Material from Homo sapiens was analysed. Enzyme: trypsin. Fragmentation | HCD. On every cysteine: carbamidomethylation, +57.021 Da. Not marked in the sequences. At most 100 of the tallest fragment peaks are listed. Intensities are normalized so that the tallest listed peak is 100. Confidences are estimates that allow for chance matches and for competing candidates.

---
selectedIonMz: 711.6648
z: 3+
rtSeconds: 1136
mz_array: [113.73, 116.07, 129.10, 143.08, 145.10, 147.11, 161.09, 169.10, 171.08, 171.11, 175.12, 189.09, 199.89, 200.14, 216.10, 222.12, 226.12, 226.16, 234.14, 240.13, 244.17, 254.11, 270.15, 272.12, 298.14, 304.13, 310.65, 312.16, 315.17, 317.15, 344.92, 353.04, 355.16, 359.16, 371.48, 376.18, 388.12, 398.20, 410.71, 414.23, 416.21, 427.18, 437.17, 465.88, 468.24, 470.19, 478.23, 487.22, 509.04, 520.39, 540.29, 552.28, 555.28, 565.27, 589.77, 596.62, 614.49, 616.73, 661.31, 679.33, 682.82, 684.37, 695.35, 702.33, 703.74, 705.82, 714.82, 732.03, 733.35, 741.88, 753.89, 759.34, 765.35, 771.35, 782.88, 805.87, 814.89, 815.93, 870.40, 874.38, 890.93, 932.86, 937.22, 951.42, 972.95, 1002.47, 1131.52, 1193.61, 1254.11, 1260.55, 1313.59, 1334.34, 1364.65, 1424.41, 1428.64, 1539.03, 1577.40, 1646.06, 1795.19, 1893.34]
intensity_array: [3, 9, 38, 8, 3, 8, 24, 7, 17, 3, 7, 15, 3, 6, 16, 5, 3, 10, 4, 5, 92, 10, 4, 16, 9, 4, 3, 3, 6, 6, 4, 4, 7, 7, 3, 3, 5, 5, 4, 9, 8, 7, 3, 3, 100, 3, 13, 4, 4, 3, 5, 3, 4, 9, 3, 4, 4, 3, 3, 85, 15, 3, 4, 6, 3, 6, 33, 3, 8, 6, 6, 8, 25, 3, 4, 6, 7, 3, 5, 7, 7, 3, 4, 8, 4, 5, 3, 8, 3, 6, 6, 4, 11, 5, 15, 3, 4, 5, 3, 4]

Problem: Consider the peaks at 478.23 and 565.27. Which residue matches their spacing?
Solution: The gap equals 87.04 and corresponds to serine (S), which has a residue mass of 87.03.

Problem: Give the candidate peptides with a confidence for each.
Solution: STTSQVTPAEEKDGHSPM(+15.99)SK
Confidence: 0.99
Competing matches: none found

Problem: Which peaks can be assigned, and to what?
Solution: y1-H2O 129.10, y1 147.11, a2 161.09, b2-H2O 171.08, b2 189.09, y2 234.14, TPA internal 270.15, b3-H2O 272.12, PAE internal 298.14, SQV internal 315.17, TSQ internal 317.15, b4-H2O 359.16, y4-CH4SO 414.23, TSQV internal 416.21, PAEE internal 427.18, y4 478.23, b5-H2O 487.22, PAEEK internal 555.28, y5 565.27, y13-CH4SO++ 682.82, y7-CH4SO 695.35, y6 702.33, y13-H2O++ 705.82, y13++ 714.82, y14-CH4SO++ 733.35, y7 759.34, y14++ 765.35, y15-CH4SO++ 782.88, y15-H2O++ 805.87, y15++ 814.89, y16-NH3++ 870.40, y8 874.38, y18++ 972.95, b10 1002.47, b11 1131.52, y11 1260.55, y12-H2O 1313.59, y13-CH4SO 1364.65, y13 1428.64

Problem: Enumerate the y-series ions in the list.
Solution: y1, y2, y4, y5, y6, y7, y8, y11, y13, y14, y15 and y18.

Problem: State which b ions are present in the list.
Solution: b2, b10 and b11.

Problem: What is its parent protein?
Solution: Microtubule-associated protein 1A (MAP1A, P78559), residues 2649 to 2668.

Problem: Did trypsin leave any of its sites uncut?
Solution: The chain stayed uncut after K12, which makes 1.